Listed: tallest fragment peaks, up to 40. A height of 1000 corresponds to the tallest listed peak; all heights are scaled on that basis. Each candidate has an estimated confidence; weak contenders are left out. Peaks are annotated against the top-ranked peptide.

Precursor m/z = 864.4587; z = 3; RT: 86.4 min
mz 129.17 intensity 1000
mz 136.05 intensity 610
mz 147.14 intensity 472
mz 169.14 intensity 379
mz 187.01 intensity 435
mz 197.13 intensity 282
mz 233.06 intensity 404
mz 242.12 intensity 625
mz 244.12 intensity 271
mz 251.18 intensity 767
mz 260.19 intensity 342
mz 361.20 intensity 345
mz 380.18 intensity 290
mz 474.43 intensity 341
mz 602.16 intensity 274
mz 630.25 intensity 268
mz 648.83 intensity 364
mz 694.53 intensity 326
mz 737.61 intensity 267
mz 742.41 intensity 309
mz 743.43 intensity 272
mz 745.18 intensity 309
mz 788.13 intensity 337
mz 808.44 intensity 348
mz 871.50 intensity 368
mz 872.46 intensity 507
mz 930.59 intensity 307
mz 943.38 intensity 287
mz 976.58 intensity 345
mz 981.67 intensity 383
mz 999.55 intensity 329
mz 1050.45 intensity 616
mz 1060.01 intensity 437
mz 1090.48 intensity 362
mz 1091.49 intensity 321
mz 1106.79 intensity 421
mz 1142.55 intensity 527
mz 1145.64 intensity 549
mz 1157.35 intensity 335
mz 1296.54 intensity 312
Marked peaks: y1 +K (147.14) | y2 +L (260.19) | y3 +T (361.20) | y4 +L (474.43) | y8 (976.58) | y9 +N (1090.48) | y10^2+ +I (602.16) | y16^2+ (981.67) | y18^2+ +LH (1106.79) | y19^2+ +T (1157.35) | b3 +FMT (380.18) | b7 (871.50) | b8 +K (999.55) | b13^2+ (808.44) | b15^2+ +LM (930.59) | b17^2+ +EE (1060.01) | y1-18 (129.17) | y2-18 (242.12) | a2 (251.18) | b5 or b10^2+ (630.25) | y17^2+ or b17-18^2+ (1050.45) | immonium Y (136.05)
Peptide candidates:
1. FMTLHLQKPYEINLMEELTLK (99%)
Precursor error: +0.1 ppm; Share of listed intensity explained: 60%; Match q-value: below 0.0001; Precursor neutral mass: 2590.354 Da

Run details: Taxon: Xenopus laevis. The study asks why the histone variant H3.3, and in particular its serine 31, is required for Xenopus gastrulation. Biotinylated H3.3 N-terminal tail peptides (wild type, S31A, phospho-mimic S31D) were used as baits in pull-downs from interphase or mitotic Xenopus egg extracts to identify proteins attracted or repelled by the S31 change. The digestion used trypsin. MS2 spectra: HCD, acquired on Orbitrap Fusion. Fragment masses are of low resolution, good to about 0.5 m/z.